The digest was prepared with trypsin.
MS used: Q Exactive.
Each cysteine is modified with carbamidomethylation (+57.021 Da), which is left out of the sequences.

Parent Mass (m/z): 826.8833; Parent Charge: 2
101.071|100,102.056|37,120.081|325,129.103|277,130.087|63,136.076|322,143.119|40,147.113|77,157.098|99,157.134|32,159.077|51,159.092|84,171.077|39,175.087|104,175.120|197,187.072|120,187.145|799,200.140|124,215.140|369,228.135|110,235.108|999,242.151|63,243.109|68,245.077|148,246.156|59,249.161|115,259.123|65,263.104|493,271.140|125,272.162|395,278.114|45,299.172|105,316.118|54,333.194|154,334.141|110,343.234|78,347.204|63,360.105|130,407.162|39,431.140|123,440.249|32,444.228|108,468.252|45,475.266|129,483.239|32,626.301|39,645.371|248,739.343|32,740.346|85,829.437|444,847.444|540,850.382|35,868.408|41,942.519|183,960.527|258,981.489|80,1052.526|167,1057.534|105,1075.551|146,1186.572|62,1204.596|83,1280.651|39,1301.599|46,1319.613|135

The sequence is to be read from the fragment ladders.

With a charge of 2+, the precursor at m/z 826.8833 amounts to 1651.752 Da as a neutral molecule.

y ions in order from the C-terminus, measured from water plus a proton (19.018):
y1 175.120: +156.102 = R
y2 246.156: +71.036 = A
y3 347.204: +101.048 = T
y4 475.266: +128.062 = Q
y6 645.371: +170.105 = possibly A + V, or G + L/I
y? 847.444: +202.073 = possibly A + M, or D + S
y? 960.527: +113.083 = L/I
y? 1075.551: +115.024 = D
y? 1204.596: +129.045 = E
y? 1319.613: +115.017 = D
What remains between the final y ion and the whole peptide (MH+)? 333.15 = possibly F + W

Reading from the N-terminal end, the b series starts at a proton (1.007):
b2 263.104: +262.097 = possibly D + F, or M + M
b3 334.141: +71.037 = A

So far the sequence reads [262.097 Da]ADEDL[202.073 Da][170.105 Da]QTAR, with masses in place of the unread parts. I and L are not distinguished.

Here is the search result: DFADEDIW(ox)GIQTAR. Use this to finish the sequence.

262.097 Da is DF, whose residues add up to 262.095.
202.073 Da is W(ox), whose residues add up to 202.074.
170.105 Da is GI, whose residues add up to 170.106.
Whole peptide: calculated 1651.748 Da, measured 1651.752.

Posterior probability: 90%
Annotation: 235.108 a2; 847.444 y7; 263.104 b2; 829.437 y7-H2O; 120.081 Imm-F; 960.527 y8; 645.371 y6; 175.120 y1; 942.519 y8-H2O; 245.077 internal DE; 1075.551 y9; 1319.613 y11; 360.105 internal DED; 475.266 y4; 431.140 internal ADED; 187.072 internal AD; 334.141 b3; 299.172 internal GIQ; 1057.534 y9-H2O; 101.071 Imm-Q; 159.092 Imm-W; 1204.596 y10; 242.151 internal IQ; 347.204 y3; 246.156 y2; 159.077 internal AD-CO; 1301.599 y11-H2O; 102.056 Imm-E